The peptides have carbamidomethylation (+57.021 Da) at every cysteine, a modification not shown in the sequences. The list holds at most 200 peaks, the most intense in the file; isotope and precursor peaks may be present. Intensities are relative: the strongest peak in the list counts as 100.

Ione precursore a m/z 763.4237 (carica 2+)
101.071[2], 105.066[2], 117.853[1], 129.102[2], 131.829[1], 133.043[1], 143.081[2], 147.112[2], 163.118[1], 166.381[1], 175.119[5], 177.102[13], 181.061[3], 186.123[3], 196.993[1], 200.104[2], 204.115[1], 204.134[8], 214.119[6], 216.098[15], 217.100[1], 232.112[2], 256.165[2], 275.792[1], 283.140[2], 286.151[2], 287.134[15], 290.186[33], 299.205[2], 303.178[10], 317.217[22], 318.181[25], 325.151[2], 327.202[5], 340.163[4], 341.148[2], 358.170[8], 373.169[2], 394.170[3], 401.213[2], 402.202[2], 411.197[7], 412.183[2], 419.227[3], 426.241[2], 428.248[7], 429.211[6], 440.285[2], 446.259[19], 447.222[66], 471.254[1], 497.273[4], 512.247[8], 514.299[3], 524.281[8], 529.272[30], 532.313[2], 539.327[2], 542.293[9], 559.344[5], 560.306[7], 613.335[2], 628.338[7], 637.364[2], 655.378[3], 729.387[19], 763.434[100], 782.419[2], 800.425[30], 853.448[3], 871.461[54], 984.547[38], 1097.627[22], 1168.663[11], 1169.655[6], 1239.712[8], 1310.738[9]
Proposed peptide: SQAAALLAATVPEQR
Assignment confidence: 99%
Formula: C65H112N20O22; Monoisotopic mass: 1524.8260 Da; Precursor mass error: +4.5 ppm; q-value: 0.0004
Fragment assignments: 101.071 = immonium Q; 143.081 = internal-AA; 175.119 = y1+; 200.104 = internal-QA; 214.119 = internal-AAA; 216.098 = b2+; 217.100 = b2+ iso1; 256.165 = internal-AAL; 286.151 = y2-NH3+; 287.134 = b3+; 303.178 = y2+; 327.202 = internal-AAAL; 340.163 = b4-H2O+; 341.148 = b4-NH3+; 358.170 = b4+; 401.213 = a5+; 411.197 = b5-H2O+; 412.183 = b5-NH3+; 429.211 = b5+; 512.247 = y4-NH3+; 514.299 = a6+; 524.281 = b6-H2O+; 529.272 = y4+; 542.293 = b6+; 628.338 = y5+; 637.364 = b7-H2O+; 655.378 = b7+; 729.387 = y6+; 782.419 = y7-H2O+; 800.425 = y7+; 853.448 = y8-H2O+; 871.461 = y8+; 984.547 = y9+; 1097.627 = y10+; 1168.663 = y11+; 1239.712 = y12+; 1310.738 = y13+

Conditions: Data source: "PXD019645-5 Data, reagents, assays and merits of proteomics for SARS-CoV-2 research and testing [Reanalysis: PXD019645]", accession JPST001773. The proteins had been digested by trypsin. Acquisition instrument: Orbitrap Fusion Lumos.